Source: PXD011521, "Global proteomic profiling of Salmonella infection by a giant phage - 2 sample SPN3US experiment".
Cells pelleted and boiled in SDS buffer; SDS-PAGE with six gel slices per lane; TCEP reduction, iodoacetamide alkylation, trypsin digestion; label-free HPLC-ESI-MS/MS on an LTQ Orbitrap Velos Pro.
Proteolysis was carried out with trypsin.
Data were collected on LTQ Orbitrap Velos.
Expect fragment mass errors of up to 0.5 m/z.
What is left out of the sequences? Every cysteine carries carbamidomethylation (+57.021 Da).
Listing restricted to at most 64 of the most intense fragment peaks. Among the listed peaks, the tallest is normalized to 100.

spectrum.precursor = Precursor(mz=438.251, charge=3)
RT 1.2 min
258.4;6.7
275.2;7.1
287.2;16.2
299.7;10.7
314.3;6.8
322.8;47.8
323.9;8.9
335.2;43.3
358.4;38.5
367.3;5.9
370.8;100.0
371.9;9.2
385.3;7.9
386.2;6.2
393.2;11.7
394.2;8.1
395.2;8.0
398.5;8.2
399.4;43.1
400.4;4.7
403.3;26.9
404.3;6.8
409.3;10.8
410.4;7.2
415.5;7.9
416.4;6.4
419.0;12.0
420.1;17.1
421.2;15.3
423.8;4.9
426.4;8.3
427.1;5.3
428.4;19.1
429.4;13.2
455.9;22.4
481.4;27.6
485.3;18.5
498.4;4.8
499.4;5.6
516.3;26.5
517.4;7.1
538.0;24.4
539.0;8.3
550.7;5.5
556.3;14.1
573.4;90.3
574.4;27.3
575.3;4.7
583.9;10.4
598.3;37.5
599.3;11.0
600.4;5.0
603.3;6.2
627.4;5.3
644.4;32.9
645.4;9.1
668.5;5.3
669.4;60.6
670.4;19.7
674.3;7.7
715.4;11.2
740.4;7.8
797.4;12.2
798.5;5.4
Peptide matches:
1. [Acetyl]-LTDILAAGLQQK (prob. 0.70)
2. another sequence or form (prob. 0.30)
Matched peaks:
275.2 → y2
403.3 → y3
516.3 → y4
573.4 → y5
287.2 → y5^2
644.4 → y6
322.8 → y6^2
715.4 → y7
358.4 → y7^2
485.3 → b4
598.3 → b5
669.4 → b6
335.2 → b6^2
740.4 → b7
370.8 → b7^2
797.4 → b8
399.4 → b8^2
455.9 → b9^2
583.9 → b11^2
385.3 → y3-18
498.4 → y4-18
499.4 → y4-17
556.3 → y5-17
627.4 → y6-17
404.3 → y3 M+1
517.4 → y4 M+1
574.4 → y5 M+1
599.3 → b5 M+1
645.4 → y6 M+1
670.4 → b6 M+1
798.5 → b8 M+1